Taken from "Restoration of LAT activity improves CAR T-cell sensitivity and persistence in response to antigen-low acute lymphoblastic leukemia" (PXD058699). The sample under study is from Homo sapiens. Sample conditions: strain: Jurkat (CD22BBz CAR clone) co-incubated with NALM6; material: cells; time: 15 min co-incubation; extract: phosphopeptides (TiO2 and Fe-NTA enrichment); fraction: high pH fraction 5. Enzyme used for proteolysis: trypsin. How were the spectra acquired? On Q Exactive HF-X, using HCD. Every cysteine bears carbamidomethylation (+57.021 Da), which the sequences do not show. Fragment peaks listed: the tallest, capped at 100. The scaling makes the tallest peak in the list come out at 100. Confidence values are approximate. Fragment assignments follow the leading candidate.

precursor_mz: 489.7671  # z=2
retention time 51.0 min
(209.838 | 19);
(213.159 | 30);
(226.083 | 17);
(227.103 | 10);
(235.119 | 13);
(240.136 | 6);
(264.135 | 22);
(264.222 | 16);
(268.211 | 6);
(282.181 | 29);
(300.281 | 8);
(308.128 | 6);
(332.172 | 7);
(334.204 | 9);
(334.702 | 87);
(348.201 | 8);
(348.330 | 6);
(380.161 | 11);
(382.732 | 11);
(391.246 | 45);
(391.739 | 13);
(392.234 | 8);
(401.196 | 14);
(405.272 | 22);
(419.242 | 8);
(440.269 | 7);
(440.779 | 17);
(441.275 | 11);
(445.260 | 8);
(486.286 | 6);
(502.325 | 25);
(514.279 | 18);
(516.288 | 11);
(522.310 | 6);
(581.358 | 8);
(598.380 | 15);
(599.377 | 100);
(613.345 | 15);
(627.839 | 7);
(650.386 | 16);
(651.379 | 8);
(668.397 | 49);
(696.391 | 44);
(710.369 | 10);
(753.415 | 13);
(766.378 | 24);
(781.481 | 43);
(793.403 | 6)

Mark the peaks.
y4 486.286
y5 599.377
y6 766.378
b2 213.159
b3 380.161
y5-H2O 581.358
y6-H3PO4 668.397
y6-H3PO4^2 334.702
y7-H3PO4 781.481
y7-H3PO4^2 391.246
b3-H3PO4 282.181
prec-H3PO4^2 440.779
int PE 227.103

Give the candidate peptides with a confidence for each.
VIS(+79.97)LPELK
How sure: almost certain

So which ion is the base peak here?
The ion y5 accounts for m/z 599.377: the last 5 residues (LPELK), charge 1+.

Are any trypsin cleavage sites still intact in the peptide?
Count: 0.

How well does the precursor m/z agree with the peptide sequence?
The computed m/z is 489.7672; the error is therefore -0.2 ppm.

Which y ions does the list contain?
y4, y5 and y6.